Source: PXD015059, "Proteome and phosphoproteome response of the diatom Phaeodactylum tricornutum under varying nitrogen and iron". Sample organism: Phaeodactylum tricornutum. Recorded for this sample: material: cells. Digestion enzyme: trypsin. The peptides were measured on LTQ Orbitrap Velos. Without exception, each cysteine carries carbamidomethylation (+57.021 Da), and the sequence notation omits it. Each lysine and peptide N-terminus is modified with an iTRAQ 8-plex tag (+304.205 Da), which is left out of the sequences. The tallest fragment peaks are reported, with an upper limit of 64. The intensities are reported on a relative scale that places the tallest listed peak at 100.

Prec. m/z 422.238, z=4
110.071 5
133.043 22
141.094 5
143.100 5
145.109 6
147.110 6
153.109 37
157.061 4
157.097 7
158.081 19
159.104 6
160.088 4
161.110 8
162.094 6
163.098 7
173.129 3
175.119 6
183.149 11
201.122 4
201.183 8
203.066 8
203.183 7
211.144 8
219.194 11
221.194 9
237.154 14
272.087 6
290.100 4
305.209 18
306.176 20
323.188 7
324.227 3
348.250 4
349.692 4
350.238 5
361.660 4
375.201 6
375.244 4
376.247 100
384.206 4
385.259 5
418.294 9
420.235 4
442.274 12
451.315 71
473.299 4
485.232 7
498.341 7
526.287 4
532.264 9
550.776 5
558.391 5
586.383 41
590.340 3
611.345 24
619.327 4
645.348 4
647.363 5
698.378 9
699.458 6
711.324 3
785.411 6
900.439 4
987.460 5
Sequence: APILSDSSCK - secure
Modifications: only the fixed ones; Calculated mass: 1684.9279 Da; Cleavages seen: 9 of 9; Taxon: Bos taurus
Explained peaks:
376.247 b1
451.315 y1
586.383 b3
611.345 y2
133.043 immonium C(cam)
306.176 y2^2+
305.209 tag ion
183.149 internal-PI-CO
698.378 y3
211.144 internal-PI
203.066 internal-SD
485.232 y6-H2O^2+
785.411 y4
987.460 y6
550.776 y7^2+
558.391 a3
473.299 b2
384.206 y4-H2O^2+
526.287 internal-PILSD
348.250 a1
349.692 y3^2+
900.439 y5
201.122 internal-LS
173.129 internal-LS-CO
324.227 internal-PIL